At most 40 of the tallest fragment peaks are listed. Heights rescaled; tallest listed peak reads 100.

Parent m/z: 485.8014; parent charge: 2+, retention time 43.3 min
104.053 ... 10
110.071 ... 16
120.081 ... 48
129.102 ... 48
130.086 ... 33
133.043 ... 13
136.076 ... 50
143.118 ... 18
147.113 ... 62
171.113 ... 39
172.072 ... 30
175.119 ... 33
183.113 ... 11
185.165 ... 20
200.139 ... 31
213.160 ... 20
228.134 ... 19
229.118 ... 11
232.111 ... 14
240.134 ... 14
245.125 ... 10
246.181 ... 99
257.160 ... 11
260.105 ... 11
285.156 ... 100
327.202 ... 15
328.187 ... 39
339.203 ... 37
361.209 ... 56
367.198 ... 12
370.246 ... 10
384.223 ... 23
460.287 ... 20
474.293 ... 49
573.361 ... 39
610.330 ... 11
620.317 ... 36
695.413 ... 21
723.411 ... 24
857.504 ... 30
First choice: LGNLVIDVK
Estimated confidence: 0.99
Lower-ranked matches: nothing close
PTMs: none; Molecular formula: C44H79N11O13; Theoretical neutral mass: 969.5859 Da; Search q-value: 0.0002; Protein: Energy-dependent translational throttle protein EttA (ettA, S5ZVB3); Location: 324-332; Measured neutral mass: 969.588 Da
Peak labels:
104.053 ... 10 [unassigned]
110.071 ... 16 [unassigned]
120.081 ... 48 [unassigned]
129.102 ... 48 [y1-H2O]
130.086 ... 33 [y1-NH3]
133.043 ... 13 [unassigned]
136.076 ... 50 [unassigned]
143.118 ... 18 [a2]
147.113 ... 62 [y1]
171.113 ... 39 [b2]
172.072 ... 30 [internal GN]
175.119 ... 33 [unassigned]
183.113 ... 11 [unassigned]
185.165 ... 20 [internal LV-CO]
200.139 ... 31 [internal NL-CO]
213.160 ... 20 [internal LV]
228.134 ... 19 [internal NL]
229.118 ... 11 [internal ID]
232.111 ... 14 [unassigned]
240.134 ... 14 [unassigned]
245.125 ... 10 [unassigned]
246.181 ... 99 [y2]
257.160 ... 11 [a3]
260.105 ... 11 [unassigned]
285.156 ... 100 [b3]
327.202 ... 15 [internal NLV]
328.187 ... 39 [internal VID]
339.203 ... 37 [unassigned]
361.209 ... 56 [y3]
367.198 ... 12 [unassigned]
370.246 ... 10 [unassigned]
384.223 ... 23 [internal GNLV]
460.287 ... 20 [unassigned]
474.293 ... 49 [y4]
573.361 ... 39 [y5]
610.330 ... 11 [unassigned]
620.317 ... 36 [unassigned]
695.413 ... 21 [unassigned]
723.411 ... 24 [unassigned]
857.504 ... 30 [y8]
Probably mixed in: QERPVLLC[Carbamidomethyl]VVSR (3+), giving y1 175.119, y4 460.287, b5 610.330, y5 620.317, b6 723.411

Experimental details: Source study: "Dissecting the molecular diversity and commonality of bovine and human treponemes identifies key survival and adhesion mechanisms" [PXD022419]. Recorded for this sample: organism: Treponema pedis; material: cell pellet. The protease used was trypsin. The mass spectrometer was Q Exactive.